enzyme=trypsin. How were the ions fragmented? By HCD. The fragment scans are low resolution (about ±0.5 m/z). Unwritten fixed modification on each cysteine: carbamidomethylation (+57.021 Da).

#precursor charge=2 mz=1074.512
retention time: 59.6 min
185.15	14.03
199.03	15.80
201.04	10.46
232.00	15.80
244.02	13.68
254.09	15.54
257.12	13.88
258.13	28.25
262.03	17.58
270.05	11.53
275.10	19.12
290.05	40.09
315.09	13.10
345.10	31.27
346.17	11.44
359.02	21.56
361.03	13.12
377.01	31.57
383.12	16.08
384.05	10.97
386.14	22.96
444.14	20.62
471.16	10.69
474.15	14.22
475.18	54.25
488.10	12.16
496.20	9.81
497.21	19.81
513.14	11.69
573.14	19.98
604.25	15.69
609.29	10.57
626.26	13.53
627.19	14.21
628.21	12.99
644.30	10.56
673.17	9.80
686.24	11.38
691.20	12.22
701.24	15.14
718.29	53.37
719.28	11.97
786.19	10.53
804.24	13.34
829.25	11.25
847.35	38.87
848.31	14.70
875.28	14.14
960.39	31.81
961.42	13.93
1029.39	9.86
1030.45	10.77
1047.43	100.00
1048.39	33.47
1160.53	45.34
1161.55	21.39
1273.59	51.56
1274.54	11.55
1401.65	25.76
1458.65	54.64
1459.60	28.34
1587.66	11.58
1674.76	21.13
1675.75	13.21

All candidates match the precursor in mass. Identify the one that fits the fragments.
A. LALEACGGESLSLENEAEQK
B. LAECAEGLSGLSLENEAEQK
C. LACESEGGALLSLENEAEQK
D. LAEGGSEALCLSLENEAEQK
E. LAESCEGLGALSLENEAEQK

It is C, LACESEGGALLSLENEAEQK. Matching b and y ions: 9 for A, 12 for B, 20 for C, 10 for D and 13 for E.

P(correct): 0.99
Ions assigned:
- 185.15: b2
- 257.12: y2-H2O
- 258.13: y2-NH3
- 275.10: y2
- 345.10: b3
- 386.14: y3-H2O
- 474.15: b4
- 475.18: y4
- 604.25: y5
- 673.17: b6-NH3 or y12++
- 701.24: y6-NH3 or y13++
- 718.29: y6
- 786.19: b8-H2O
- 804.24: b8
- 847.35: y7
- 848.31: y7 isotope
- 875.28: b9
- 960.39: y8
- 961.42: y8 isotope
- 1029.39: y9-H2O
- 1030.45: y9-NH3
- 1047.43: y9
- 1048.39: y9 isotope
- 1160.53: y10
- 1161.55: y10 isotope
- 1273.59: y11
- 1274.54: y11 isotope
- 1401.65: y13
- 1458.65: y14
- 1459.60: y14 isotope
- 1587.66: y15
- 1674.76: y16
- 1675.75: y16 isotope